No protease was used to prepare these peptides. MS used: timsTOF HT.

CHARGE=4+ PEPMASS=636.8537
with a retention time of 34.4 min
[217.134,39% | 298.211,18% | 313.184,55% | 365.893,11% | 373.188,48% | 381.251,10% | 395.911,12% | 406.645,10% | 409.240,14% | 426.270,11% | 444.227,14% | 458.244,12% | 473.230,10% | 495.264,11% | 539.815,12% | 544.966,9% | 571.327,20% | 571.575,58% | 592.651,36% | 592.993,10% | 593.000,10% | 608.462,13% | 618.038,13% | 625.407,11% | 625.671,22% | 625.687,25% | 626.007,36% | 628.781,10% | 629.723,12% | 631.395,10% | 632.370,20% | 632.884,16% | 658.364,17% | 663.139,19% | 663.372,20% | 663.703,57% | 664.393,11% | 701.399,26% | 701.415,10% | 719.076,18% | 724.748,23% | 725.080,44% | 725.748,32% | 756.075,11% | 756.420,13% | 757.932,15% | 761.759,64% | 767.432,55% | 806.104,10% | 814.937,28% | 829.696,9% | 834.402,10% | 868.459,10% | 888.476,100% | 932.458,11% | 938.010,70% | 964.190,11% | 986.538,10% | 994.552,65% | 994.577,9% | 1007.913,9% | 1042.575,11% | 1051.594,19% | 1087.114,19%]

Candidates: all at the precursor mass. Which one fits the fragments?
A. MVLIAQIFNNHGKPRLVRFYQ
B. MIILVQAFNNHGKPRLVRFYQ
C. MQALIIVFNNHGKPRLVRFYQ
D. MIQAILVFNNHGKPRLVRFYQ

The answer is D. b and y ions matched in the spectrum: 6 for A, 7 for B, 11 for C and 14 for D.

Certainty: 99%
Marked peaks:
217.134 → a(2)
298.211 → int(AIL)
313.184 → int(IQA)
373.188 → b(3)
426.270 → int(IQAI)
444.227 → b(4)
539.815 → y(8)++
592.651 → y(14)+++
625.671 → y(15)+++
626.007 → y(15)+++ M+1
632.370 → y(10)++
663.372 → y(16)+++
724.748 → y(18)+++
725.080 → y(18)+++ M+1
757.932 → y(12)++
767.432 → y(19)+++
814.937 → y(13)++
888.476 → y(14)++
938.010 → y(15)++
994.552 → y(16)++
1042.575 → y(17)-NH3++